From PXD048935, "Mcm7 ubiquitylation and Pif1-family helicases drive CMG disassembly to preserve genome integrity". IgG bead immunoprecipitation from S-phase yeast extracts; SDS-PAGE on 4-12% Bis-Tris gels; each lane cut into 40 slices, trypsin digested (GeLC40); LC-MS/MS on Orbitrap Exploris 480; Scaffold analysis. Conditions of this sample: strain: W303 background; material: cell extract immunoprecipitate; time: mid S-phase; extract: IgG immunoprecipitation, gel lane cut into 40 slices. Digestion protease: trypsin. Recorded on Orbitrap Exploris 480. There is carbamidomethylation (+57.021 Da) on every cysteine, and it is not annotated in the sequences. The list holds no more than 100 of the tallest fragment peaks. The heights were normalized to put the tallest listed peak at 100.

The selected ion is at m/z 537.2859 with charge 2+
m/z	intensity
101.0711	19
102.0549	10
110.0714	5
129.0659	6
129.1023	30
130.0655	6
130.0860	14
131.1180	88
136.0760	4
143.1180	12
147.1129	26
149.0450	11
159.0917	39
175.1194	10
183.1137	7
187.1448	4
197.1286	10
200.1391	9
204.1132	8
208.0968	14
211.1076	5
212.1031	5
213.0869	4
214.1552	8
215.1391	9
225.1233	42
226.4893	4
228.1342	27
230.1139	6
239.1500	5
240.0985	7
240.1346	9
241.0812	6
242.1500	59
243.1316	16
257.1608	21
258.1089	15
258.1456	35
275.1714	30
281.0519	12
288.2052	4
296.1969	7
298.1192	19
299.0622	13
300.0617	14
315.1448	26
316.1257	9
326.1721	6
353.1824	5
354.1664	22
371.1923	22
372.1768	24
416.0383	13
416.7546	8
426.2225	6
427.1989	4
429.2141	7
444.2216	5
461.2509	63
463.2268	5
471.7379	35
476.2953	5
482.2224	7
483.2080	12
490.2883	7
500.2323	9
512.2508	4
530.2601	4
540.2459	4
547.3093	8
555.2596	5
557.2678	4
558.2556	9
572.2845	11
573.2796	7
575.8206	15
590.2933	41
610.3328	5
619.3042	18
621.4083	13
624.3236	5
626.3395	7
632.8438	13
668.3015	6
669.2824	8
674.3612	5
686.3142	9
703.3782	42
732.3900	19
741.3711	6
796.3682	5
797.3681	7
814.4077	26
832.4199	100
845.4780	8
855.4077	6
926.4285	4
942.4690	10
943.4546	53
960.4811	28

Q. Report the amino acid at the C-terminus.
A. Residue: lysine (K).

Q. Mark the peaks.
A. 147.1129 [y1 +K], 275.1714 [y2 +Q], 461.2509 [y3 +W], 590.2933 [y4 +E], 703.3782 [y5 +L], 832.4199 [y6 +E], 960.4811 [y7 +Q], 242.1500 [b2 +IQ], 371.1923 [b3 +E], 129.1023 [y1-H2O], 130.0860 [y1-NH3], 257.1608 [y2-H2O], 258.1456 [y2-NH3], 444.2216 [y3-NH3], 572.2845 [y4-H2O], 814.4077 [y6-H2O], 942.4690 [y7-H2O], 943.4546 [y7-NH3], 471.7379 [y7-H2O 2+], 225.1233 [b2-NH3], 353.1824 [b3-H2O], 354.1664 [b3-NH3], 214.1552 [a2], 215.1391 [int EL-CO], 230.1139 [int QE-CO], 240.0985 [int QE-H2O], 243.1316 [int EL], 258.1089 [int QE], 315.1448 [int WQ], 372.1768 [int ELE], 429.2141 [int LEW], 500.2323 [int QELE], 557.2678 [int LEWQ], 558.2556 [int ELEW], 101.0711 [imm(Q)], 102.0549 [imm(E)], 159.0917 [imm(W)]

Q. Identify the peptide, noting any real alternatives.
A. IQELEWQK - 99%